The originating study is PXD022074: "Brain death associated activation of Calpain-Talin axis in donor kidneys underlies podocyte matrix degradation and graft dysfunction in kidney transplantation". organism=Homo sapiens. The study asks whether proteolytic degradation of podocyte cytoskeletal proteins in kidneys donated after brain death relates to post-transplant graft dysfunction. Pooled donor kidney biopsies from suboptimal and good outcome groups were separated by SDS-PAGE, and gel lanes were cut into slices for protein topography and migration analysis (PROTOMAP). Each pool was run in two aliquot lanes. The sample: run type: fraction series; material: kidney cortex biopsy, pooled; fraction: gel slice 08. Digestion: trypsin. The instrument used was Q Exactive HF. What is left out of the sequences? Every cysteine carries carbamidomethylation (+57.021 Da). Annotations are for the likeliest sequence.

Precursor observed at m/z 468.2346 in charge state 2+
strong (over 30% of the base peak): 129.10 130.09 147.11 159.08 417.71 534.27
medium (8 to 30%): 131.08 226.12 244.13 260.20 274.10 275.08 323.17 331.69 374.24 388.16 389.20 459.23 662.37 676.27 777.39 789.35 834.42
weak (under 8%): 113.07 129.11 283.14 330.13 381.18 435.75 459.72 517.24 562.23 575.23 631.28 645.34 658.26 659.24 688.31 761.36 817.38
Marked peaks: y1-H2O 129.10; y1 147.11; y7 2+ 417.71; y1-NH3 130.09; y4 534.27; b2 159.08; b6 676.27; a2 131.08; y5 662.37; y6 777.39; y7 834.42; y6 2+ 389.20; y5 2+ 331.69; precursor-H2O 2+ 459.23; b3 274.10; y3 374.24; internal CN 275.08; internal DK 244.13; b7 789.35; internal CNL 388.16; y5-NH3 2+ 323.17; y2 260.20; y4-NH3 517.24; precursor-NH3 2+ 459.72; b6-H2O 658.26; a7 761.36; b6-NH3 2+ 330.13; b6-NH3 659.24; b5 562.23; y7-NH3 817.38; y5-NH3 645.34
Top hit: TGDKCNLK (very high, 99%)
Mods: only the fixed ones
Formula: C37H66N12O14S
Calculated mass: 934.4542 Da
Precursor error: +0.5 ppm
Explained intensity: 94%
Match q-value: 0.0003
Observed mass: 934.455 Da
Order taken from the database: none